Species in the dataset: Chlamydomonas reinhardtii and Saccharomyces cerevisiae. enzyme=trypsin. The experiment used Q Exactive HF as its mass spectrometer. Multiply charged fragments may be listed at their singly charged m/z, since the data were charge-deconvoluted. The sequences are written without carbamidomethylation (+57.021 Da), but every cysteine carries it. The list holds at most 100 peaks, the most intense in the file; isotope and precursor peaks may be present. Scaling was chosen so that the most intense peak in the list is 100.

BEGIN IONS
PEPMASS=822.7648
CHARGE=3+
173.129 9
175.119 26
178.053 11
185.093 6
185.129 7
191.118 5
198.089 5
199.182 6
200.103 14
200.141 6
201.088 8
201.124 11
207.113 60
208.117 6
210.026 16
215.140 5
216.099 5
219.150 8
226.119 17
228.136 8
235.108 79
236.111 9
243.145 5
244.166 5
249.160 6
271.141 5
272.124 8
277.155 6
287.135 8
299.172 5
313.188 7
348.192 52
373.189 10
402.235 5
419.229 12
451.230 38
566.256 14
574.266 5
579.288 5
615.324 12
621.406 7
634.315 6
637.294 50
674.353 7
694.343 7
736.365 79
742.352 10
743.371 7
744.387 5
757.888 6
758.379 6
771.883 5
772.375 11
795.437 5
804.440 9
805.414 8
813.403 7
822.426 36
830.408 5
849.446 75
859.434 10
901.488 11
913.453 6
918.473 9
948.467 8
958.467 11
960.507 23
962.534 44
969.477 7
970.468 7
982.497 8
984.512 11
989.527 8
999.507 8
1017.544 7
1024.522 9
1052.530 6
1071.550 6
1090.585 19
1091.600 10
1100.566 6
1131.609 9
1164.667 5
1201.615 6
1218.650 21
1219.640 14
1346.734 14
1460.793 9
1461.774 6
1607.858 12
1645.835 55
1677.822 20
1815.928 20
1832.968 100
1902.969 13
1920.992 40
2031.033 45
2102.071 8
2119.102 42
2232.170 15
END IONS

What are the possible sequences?
AYLAQSPQFNKQQLIVADFER - high

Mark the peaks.
y15 (1832.968), b2 (235.108), y6 (736.365), y7 (849.446), a2 (207.113), b3 (348.192), y5 (637.294), y17-NH3 (2031.033), y8 (962.534), y18 (2119.102), y3 (451.230), y1 (175.119), y16++ (960.507), y10 (1218.650), y15-NH3 (1815.928), y9 (1090.585), y3++ (226.119), y19 (2232.170), y11 (1346.734), int AQ (200.103), y4 (566.256), y16-NH3 (1902.969), y13 (1607.858), b4 (419.229), int PQFNK (615.324), int PQF (373.189), b8 (859.434), y13++ (804.440), y12 (1460.793), b2 iso1 (236.111), y17++ (1024.522), y2-NH3 (287.135), y18-NH3 (2102.071), int LA (185.129), int LAQ (313.188), y10-NH3 (1201.615), int SP (185.093), int YL-CO (249.160), b6 (634.315), a2 iso1 (208.117), int YL (277.155), int QS (216.099), int NK (243.145), int QS-H2O (198.089)